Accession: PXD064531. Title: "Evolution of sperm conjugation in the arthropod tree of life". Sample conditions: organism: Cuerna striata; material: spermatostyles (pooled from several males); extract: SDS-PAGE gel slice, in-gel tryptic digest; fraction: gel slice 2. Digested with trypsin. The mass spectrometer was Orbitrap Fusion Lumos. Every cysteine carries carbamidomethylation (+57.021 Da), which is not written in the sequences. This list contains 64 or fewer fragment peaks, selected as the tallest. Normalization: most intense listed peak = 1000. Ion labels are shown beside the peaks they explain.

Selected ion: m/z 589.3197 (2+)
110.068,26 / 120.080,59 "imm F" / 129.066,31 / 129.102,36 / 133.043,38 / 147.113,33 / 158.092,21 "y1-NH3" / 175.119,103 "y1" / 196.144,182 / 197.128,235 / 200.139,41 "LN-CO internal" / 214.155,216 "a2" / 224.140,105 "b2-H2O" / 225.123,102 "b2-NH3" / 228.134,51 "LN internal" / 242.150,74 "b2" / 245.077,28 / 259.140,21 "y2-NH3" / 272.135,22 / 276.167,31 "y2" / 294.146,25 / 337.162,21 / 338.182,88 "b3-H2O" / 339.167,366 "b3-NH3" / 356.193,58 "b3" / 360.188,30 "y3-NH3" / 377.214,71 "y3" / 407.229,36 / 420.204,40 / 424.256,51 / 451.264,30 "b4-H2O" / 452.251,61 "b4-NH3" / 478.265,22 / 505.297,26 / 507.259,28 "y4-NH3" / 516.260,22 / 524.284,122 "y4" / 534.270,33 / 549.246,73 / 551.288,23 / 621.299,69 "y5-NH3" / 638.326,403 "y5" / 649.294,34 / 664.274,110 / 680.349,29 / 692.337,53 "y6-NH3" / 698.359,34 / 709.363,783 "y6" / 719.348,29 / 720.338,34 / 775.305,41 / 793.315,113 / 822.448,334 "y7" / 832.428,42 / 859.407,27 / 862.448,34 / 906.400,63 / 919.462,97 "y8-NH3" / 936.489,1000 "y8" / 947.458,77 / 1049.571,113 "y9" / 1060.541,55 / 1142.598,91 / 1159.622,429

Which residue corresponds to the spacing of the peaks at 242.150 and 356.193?
Measured gap 114.043 versus residue mass 114.043: a match to asparagine (N).

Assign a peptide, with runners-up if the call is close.
QLNLANFTTR (0.99)

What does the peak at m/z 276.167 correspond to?
At m/z 276.167: y2, corresponding to the last 2 residues (TR), charge 1+.